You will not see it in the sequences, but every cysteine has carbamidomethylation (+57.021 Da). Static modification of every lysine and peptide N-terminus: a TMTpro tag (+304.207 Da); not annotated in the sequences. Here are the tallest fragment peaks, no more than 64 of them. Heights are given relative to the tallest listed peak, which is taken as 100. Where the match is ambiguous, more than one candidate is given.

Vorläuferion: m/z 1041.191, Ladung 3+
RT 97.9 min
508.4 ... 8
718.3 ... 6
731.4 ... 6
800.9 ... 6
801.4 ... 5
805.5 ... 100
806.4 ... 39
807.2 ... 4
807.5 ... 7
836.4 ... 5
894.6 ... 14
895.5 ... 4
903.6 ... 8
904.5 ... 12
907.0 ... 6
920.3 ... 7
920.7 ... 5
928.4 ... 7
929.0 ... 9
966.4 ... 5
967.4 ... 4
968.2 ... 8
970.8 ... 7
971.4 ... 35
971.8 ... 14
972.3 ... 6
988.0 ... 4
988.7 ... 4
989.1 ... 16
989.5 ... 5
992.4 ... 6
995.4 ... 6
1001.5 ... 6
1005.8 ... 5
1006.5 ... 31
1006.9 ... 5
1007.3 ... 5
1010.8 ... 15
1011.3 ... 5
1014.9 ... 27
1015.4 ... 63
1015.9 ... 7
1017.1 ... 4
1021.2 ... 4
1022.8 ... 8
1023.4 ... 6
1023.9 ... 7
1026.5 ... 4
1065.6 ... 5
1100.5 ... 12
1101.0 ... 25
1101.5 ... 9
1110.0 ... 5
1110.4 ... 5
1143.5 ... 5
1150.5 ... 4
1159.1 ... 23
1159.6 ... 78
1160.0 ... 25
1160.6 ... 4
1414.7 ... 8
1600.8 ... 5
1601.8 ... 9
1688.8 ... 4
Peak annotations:
* 508.4 = y2 +GK
* 805.5 = y5 +PAE
* 904.5 = y6 +V
* 731.4 = b5
* 894.6 = b6 +Y
* 1414.7 = b11
* 1600.8 = b12 +W
* 800.9 = b12^2
* 1159.1 = b18^2
* 1100.5 = b17-H2O^2
* 806.4 = y5 M+1
* 895.5 = b6 M+1
Candidates:
#1 AAGNIYGQDGYWSWWSAVPAEGK (fairly confident, 90%)
Modifications: only the fixed ones
Calculated monoisotopic mass: 3120.5591 Da
Backbone bonds with an ion: 7 of 22
Species: Streptomyces formicae
Order not fixed by the main ion series: A1-I5, G7-Y11, S13-A17, P19-E21, G22-K23

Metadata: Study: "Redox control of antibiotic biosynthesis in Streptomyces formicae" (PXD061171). Organism of origin: Streptomyces formicae. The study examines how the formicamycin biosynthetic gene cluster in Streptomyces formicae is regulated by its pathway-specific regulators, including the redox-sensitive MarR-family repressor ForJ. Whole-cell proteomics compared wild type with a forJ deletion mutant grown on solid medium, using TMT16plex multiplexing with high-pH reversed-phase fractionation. Experimental condition: material: whole-cell biomass; medium: SFM agar; time: 5 days growth. Cleavage enzyme: trypsin. The fragmentation method was CID, and the measurements were made on Orbitrap Eclipse. Fragment m/z values are accurate only to about 0.5.